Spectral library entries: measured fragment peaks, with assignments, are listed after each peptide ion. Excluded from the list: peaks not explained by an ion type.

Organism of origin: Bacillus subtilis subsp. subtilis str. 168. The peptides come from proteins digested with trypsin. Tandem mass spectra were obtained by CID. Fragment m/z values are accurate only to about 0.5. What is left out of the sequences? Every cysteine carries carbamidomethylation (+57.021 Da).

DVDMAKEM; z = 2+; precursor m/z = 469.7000
peak(187.05, 264) <a2>
peak(215.02, 211) <b2>
peak(261.03, 55) <y2-H2O>
peak(330.10, 142) <b3>
peak(407.25, 108) <y3>
peak(433.18, 35) <a4>
peak(460.85, 234) <prec-H2O^2>
peak(478.21, 178) <y4>
peak(532.13, 138) <b5>
peak(609.26, 164) <y5>
peak(660.29, 56) <b6>
peak(724.30, 999) <y6>
peak(725.43, 56) <y6 13C>
peak(789.38, 248) <b7>
peak(790.36, 36) <b7 13C>
Chance of being right: 99%